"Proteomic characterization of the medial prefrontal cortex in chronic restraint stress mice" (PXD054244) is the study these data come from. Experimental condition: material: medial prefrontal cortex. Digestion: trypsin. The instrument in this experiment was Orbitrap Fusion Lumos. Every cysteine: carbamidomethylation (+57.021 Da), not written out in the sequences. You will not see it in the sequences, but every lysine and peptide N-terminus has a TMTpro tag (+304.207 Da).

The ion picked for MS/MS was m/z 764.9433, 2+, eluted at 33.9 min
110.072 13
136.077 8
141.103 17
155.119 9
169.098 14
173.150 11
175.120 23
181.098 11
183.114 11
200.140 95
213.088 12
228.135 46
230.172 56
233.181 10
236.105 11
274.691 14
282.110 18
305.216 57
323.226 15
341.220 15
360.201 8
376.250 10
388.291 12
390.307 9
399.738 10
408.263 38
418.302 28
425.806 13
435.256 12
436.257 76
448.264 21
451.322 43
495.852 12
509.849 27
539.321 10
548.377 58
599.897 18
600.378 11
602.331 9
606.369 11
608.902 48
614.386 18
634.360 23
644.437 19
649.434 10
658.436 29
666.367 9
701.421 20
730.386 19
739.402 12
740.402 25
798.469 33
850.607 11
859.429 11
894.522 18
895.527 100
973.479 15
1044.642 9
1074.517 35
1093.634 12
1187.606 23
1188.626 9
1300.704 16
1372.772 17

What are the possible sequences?
MPTPPSYK
Assignment confidence: very strong, 99%

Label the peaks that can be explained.
895.527 y5
436.257 b1
305.216 cleaved tag
451.322 y1
408.263 a1
798.469 y4
634.360 b3
448.264 y5++
701.421 y3
614.386 y2
1093.634 y7
606.369 a3
399.738 y4++
136.077 Y immonium

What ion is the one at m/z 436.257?
For m/z 436.257, the assignment is b1: the first residue (M), charge 1+.

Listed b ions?
b1 and b3.